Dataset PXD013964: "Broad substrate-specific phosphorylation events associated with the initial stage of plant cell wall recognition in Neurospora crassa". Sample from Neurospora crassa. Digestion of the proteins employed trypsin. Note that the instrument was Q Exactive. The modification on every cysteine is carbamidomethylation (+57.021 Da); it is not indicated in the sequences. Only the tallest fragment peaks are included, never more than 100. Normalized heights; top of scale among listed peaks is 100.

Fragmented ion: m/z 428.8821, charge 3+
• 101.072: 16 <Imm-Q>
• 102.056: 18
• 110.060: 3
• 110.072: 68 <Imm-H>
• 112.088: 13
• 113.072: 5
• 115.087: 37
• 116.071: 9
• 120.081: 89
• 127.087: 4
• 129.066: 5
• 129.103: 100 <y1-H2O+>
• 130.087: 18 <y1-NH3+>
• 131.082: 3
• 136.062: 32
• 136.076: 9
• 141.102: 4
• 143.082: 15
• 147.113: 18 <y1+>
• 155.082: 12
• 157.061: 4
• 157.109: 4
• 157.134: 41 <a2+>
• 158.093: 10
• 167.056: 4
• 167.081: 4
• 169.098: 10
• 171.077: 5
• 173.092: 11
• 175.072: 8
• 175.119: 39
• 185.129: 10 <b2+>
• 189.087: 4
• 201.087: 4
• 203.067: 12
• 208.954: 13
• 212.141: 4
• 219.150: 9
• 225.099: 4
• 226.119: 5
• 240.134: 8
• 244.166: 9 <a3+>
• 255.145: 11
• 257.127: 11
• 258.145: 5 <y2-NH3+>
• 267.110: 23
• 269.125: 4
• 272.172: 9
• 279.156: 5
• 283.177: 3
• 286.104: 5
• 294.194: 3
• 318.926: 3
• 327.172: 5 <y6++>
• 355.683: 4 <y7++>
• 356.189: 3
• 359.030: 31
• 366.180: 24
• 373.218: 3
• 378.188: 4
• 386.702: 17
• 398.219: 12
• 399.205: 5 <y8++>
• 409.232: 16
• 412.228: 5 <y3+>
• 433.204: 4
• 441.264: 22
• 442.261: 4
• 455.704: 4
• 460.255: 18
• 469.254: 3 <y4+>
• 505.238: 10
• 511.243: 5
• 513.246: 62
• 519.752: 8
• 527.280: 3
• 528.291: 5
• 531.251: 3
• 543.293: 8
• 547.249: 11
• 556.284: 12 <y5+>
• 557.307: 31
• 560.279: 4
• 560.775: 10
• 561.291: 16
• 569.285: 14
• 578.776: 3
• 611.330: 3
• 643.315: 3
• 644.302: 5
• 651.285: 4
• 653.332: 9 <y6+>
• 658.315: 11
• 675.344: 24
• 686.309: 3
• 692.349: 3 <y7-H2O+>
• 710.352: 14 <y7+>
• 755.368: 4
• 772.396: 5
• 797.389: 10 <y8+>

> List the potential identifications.
ALSDTSGPSGHQK
Chance of being right: 90%

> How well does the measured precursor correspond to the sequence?
The calculated m/z comes out at 428.8775, for an error of +10.8 ppm.

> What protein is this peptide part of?
U1 snRNP splicing complex subunit (NCU05645, Q7S615), residues 172 to 184.

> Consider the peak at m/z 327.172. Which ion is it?
The signal at m/z 327.172 is annotated y6++: the last 6 residues (PSGHQK), charge 2+.